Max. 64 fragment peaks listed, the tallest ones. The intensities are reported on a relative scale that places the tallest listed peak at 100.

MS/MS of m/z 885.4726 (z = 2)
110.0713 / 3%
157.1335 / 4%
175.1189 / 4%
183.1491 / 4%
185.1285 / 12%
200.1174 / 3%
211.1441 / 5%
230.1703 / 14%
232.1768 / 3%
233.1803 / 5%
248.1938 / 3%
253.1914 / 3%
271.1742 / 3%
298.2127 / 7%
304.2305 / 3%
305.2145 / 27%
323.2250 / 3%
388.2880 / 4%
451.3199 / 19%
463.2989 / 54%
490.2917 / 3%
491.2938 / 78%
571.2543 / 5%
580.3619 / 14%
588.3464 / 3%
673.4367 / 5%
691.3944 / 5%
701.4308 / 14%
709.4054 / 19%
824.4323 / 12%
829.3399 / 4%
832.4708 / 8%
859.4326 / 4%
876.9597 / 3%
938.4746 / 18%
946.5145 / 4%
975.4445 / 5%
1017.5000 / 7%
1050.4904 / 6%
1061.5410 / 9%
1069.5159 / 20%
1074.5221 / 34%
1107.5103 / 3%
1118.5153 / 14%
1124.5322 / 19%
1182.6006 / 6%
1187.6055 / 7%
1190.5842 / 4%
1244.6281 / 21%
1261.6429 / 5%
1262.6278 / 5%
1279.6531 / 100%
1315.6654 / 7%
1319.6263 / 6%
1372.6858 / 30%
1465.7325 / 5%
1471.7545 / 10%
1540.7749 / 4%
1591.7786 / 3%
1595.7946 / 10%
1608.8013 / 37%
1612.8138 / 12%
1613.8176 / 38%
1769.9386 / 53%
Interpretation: [TMTpro]-WPLMNDEEK[TMTpro] (prob. 99%)
Mods: a TMTpro tag on the N-terminus and a TMTpro tag on K9
Theoretical neutral mass: 1768.9315 Da
Matched intensity: 59%
Taxon: Rattus norvegicus
Observed mass: 1768.931 Da
Order not shown by the fragments: none
Fragment ions: [(183.1491, "int(PL-CO)"), (211.1441, "int(PL)"), (305.2145, "intact tag"), (451.3199, "y1"), (463.2989, "a1"), (491.2938, "b1"), (571.2543, "int(PLMND)"), (580.3619, "y2"), (588.3464, "b2"), (673.4367, "a3"), (691.3944, "y3-H2O"), (701.4308, "b3"), (709.4054, "y3"), (824.4323, "y4"), (832.4708, "b4"), (876.9597, "prec-NH3++"), (938.4746, "y5"), (946.5145, "b5"), (1061.5410, "b6"), (1069.5159, "y6"), (1182.6006, "y7"), (1190.5842, "b7"), (1261.6429, "y8-H2O"), (1262.6278, "y8-NH3"), (1279.6531, "y8"), (1319.6263, "b8"), (1769.9386, "prec")]

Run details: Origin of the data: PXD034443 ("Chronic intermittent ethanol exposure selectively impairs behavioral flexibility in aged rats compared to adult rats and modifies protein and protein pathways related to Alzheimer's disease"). Sample organism: Rattus norvegicus. Experimental condition: material: hippocampus; time: young adult (8 weeks old at start); tmt mix: ethanol gavage and water gavage rats; fraction: 6. The sample was digested using trypsin. These spectra were measured on Q Exactive HF.